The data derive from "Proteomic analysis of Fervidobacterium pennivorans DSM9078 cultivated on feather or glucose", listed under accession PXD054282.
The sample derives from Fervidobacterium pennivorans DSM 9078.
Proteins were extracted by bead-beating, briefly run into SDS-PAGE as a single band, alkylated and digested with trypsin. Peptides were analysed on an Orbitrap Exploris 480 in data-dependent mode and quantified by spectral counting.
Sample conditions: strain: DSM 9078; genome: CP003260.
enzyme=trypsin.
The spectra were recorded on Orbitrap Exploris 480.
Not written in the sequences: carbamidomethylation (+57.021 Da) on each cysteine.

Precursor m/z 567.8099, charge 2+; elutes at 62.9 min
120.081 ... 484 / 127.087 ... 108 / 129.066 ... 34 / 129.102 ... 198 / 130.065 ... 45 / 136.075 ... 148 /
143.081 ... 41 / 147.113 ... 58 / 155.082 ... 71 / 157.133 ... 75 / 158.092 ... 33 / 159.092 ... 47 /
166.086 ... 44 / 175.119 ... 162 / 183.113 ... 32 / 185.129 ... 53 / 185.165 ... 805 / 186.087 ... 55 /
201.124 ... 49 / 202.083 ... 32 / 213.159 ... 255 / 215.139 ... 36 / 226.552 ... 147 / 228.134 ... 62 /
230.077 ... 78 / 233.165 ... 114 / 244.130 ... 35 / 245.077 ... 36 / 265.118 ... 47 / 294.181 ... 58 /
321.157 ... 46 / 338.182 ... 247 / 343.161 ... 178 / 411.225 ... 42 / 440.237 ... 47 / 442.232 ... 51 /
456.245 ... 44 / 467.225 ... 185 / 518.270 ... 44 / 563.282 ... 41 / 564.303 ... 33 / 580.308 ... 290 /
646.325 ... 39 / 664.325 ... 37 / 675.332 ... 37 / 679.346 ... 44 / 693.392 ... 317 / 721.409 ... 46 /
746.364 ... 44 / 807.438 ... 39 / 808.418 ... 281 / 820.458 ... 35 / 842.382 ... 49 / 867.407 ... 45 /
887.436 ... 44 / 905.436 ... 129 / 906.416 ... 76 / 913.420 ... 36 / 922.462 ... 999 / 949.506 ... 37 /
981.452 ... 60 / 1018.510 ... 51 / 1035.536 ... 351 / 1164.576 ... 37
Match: VLNDLIEYR, confident
Modifications: none
Elemental formula: C51H83N13O16
Theoretical neutral mass: 1133.6081 Da
Intensity explained: 64%
Observed mass: 1133.605 Da
Stretches of unproven order: none
Peaks accounted for: 922.462 (y(7)); 185.165 (a(2)); 1035.536 (y(8)); 693.392 (y(5)); 580.308 (y(4)); 808.418 (y(6)); 213.159 (b(2)); 338.182 (y(2)); 467.225 (y(3)); 343.161 (int(LND)); 175.119 (y(1)); 136.075 (immonium Y); 905.436 (y(7)-NH3); 230.077 (int(ND)); 228.134 (int(LN)); 1018.510 (y(8)-NH3); 442.232 (b(4)); 321.157 (y(2)-NH3); 456.245 (int(LNDL)); 563.282 (y(4)-NH3); 158.092 (y(1)-NH3); 202.083 (int(ND-CO))